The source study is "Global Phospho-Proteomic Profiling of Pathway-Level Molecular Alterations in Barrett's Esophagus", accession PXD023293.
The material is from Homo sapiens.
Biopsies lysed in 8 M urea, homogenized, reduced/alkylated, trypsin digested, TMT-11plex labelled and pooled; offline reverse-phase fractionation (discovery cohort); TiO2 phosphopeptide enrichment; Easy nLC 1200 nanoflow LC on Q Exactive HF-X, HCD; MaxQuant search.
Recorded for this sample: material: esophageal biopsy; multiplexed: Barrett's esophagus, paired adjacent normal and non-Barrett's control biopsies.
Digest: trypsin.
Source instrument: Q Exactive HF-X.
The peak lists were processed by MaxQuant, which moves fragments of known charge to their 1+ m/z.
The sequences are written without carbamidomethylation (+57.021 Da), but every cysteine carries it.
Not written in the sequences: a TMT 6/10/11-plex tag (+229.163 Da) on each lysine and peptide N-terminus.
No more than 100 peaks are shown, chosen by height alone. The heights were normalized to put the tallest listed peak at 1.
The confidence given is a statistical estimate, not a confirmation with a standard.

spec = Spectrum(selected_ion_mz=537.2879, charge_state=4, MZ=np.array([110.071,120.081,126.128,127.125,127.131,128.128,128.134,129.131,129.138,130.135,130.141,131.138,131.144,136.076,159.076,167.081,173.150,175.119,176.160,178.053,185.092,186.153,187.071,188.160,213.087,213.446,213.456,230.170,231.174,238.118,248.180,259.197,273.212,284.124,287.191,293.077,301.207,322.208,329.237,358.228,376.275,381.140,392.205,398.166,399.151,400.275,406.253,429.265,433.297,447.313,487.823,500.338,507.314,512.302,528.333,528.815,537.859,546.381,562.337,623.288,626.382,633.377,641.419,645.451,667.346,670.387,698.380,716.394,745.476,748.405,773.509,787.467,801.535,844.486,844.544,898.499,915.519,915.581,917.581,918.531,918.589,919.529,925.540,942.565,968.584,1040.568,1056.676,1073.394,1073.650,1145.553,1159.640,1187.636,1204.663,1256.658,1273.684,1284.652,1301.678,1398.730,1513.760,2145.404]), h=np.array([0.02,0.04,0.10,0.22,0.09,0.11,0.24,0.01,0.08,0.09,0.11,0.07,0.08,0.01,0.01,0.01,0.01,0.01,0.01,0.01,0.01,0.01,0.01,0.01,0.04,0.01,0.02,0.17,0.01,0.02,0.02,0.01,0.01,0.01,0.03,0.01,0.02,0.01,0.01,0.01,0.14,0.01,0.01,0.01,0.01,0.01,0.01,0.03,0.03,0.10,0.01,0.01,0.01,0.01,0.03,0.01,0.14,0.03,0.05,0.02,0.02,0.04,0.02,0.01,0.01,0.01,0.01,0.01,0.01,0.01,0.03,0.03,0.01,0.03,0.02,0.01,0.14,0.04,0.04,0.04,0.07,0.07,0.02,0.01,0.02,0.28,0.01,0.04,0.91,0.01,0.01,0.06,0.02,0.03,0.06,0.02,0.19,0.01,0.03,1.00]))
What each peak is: 376.28 y1, 447.31 y2, 562.34 y3, 633.38 y4, 748.41 y5, 287.19 b1, 322.21 b4++, 406.25 b6++, 925.54 b7, 1040.57 b8, 1187.64 b9, 1301.68 b10, 1398.73 b11, 1513.76 b12, 626.38 b4-NH3, 1284.65 b10-NH3, 259.20 a1, 1159.64 a9, 1273.68 a10, 284.12 internal-PDA, 398.17 internal-PAND, 399.15 internal-PDAD, 120.08 imm(F), 230.17 cleaved tag, 126.13 tag reporter, 127.13 tag reporter, 127.13 tag reporter, 128.13 tag reporter, 128.13 tag reporter, 129.13 tag reporter, 129.14 tag reporter, 130.14 tag reporter, 130.14 tag reporter, 131.14 tag reporter, 131.14 tag reporter, 231.17 cleaved tag M+1
Candidates, best first:
* GTVRPANDFNPDADAK (confidence 99%)
PTMs: only the fixed ones; Elemental formula: C87[13C]8H150N24[15N]2O30; Monoisotopic mass: 2145.1220 Da; Intensity explained: 44%; Protein: Annexin A6 (ANXA6, P08133); Observed mass: 2145.122 Da